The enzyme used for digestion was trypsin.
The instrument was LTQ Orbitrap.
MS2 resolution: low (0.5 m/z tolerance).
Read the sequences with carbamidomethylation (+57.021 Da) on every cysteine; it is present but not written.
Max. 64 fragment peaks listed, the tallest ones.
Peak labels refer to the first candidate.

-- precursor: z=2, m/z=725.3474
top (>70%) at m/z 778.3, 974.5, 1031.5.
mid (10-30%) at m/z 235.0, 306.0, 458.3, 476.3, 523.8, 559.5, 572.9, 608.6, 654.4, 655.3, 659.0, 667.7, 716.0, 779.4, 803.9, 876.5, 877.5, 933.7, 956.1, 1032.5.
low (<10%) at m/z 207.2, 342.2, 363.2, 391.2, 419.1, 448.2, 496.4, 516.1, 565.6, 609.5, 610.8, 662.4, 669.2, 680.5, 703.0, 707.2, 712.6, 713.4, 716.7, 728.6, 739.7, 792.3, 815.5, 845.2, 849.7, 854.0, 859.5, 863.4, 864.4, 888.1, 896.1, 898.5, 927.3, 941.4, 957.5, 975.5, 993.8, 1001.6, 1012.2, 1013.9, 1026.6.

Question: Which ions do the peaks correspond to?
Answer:
y7: 778.3
y10: 1031.5
y9: 974.5
b5-H2O: 458.3
y12^2+: 608.6
y9-H3PO4: 876.5
b3: 306.0
y11^2+: 572.9
b7-H2O: 654.4
y10-H3PO4: 933.7
y11-H3PO4^2+: 523.8
b5: 476.3
y10 isotope: 1032.5
y12-H3PO4^2+: 559.5
b2: 235.0
b7-H2O isotope: 655.3
y4: 496.4
b4: 419.1
y9 isotope: 975.5
y9-NH3: 957.5
y8-H2O: 859.5
a4: 391.2
y7-H3PO4: 680.5
a2: 207.2
a5: 448.2
y2: 342.2

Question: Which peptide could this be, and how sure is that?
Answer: SFALGPVPNAGPS[Phospho]R (0.99)

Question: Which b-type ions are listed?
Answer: b2, b3, b4 and b5.